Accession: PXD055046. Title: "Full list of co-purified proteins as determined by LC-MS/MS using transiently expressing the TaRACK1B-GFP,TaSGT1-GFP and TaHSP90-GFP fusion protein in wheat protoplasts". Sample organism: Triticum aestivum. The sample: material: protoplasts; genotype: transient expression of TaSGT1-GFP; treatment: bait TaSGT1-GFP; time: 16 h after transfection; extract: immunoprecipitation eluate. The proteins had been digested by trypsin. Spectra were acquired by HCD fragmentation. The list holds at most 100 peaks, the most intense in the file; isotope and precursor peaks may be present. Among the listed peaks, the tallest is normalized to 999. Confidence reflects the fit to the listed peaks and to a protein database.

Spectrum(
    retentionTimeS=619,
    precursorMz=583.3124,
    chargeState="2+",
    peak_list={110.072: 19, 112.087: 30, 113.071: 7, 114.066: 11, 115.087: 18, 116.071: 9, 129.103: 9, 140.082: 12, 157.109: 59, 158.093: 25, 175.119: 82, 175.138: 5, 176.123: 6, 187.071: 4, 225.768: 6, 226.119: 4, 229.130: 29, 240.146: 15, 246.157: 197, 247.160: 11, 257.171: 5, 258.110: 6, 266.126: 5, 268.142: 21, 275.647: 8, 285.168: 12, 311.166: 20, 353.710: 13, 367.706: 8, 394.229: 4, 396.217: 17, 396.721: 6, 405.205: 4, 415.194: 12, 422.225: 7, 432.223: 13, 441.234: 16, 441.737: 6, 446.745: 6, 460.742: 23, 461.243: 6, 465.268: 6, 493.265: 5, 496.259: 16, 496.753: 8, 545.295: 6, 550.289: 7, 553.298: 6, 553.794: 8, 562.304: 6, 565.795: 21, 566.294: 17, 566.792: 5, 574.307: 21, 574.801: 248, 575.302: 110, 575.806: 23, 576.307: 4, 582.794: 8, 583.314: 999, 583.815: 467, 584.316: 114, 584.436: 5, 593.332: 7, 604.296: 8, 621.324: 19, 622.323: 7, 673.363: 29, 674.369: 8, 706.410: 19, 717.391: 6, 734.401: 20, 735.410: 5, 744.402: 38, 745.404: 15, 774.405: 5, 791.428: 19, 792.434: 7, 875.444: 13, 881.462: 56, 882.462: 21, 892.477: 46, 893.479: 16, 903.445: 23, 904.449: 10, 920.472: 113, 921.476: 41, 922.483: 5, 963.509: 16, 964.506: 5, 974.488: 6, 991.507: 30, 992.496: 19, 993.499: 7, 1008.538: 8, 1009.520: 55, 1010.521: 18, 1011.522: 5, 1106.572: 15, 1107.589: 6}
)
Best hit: RQHAGAIGEAR
How sure: very high, 99%
Not ruled out: none
Elemental formula: C47H80N20O15
Calculated mass: 1164.6112 Da
Precursor error: -0.8 ppm
Explained intensity: 93%
Backbone bonds with an ion: 10 of 10
Residues the ladder does not order: none
Assigned peaks:
- y1, 175.119
- y2, 246.157
- y4, 432.223
- y7, 673.363
- y8, 744.402
- y9, 881.462
- y9²⁺, 441.234
- y10, 1009.520
- b2, 285.168
- b3, 422.225
- b4, 493.265
- b5, 550.289
- b5²⁺, 275.647
- b6, 621.324
- b6²⁺, 311.166
- b7, 734.401
- b7²⁺, 367.706
- b8, 791.428
- b8²⁺, 396.217
- b9, 920.472
- b9²⁺, 460.742
- b10, 991.507
- b10²⁺, 496.259
- y1-H2O, 157.109
- y1-NH3, 158.093
- y2-NH3, 229.130
- y4-NH3, 415.194
- y10-NH3, 992.496
- y10-NH3²⁺, 496.753
- b2-NH3, 268.142
- b6-NH3, 604.296
- b8-NH3, 774.405
- b9-NH3, 903.445
- b10-NH3, 974.488
- a2, 257.171
- a3, 394.229
- a4, 465.268
- a6, 593.332
- a7, 706.410
- a9, 892.477
- a10, 963.509
- precursor-H2O²⁺, 574.307
- precursor-NH3²⁺, 574.801
- precursor²⁺, 583.314
- int GE, 187.071
- int GEA, 258.110
- int QH, 266.126
- imm(H), 110.072
- imm(R-NH3), 112.087
- y1 13C, 176.123
- y2 13C, 247.160
- b8²⁺ 13C, 396.721
- y9²⁺ 13C, 441.737
- b9²⁺ 13C, 461.243
- precursor-NH3²⁺ 13C, 575.302
- precursor-NH3²⁺ 13C2, 575.806
- precursor-NH3²⁺ 13C3, 576.307
- precursor²⁺ 13C, 583.815
- precursor²⁺ 13C2, 584.316
- b6 13C, 622.323
- y7 13C, 674.369
- b7 13C, 735.410
- y8 13C, 745.404
- b8 13C, 792.434
- y9 13C, 882.462
- a9 13C, 893.479
- b9-NH3 13C, 904.449
- b9 13C, 921.476
- b9 13C2, 922.483
- a10 13C, 964.506
- y10-NH3 13C, 993.499
- y10 13C, 1010.521
- y10 13C2, 1011.522